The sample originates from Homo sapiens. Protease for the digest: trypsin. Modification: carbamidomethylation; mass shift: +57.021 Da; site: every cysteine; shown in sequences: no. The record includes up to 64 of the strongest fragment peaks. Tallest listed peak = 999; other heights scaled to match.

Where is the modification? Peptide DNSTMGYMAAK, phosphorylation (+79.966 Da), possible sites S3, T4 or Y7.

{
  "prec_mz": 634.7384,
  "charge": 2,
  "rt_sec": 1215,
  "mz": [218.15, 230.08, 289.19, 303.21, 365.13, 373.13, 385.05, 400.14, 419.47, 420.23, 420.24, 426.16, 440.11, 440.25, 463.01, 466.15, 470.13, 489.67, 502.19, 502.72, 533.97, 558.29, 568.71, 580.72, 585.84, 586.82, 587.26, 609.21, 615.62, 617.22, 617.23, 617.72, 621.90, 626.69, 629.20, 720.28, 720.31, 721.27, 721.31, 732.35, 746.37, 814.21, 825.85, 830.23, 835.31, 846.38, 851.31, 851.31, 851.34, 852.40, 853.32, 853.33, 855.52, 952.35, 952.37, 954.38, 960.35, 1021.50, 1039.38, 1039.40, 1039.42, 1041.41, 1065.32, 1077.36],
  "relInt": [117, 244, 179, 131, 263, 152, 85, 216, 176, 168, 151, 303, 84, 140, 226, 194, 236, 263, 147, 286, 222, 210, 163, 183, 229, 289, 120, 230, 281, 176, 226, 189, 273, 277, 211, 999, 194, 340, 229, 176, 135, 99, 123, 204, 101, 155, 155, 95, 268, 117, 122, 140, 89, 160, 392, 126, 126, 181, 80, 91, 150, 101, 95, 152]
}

DNSTMGY[Phospho]MAAK, modified at Y7. A fit to y7^2+ at 426.16, y6 at 720.28 and y7 at 851.31 is obtained with Y7 and not with T4. y7^2+ at 426.16, y6 at 720.28 and y8 at 952.37 can be explained by Y7 but not by S3.

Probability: 99%
Peaks accounted for:
218.15 y2
289.19 y3
420.23 y4
720.28 y6
851.31 y7
426.16 y7^2+
952.37 y8
1039.40 y9
230.08 b2
568.71 y10-NH3^2+
400.14 b4-H2O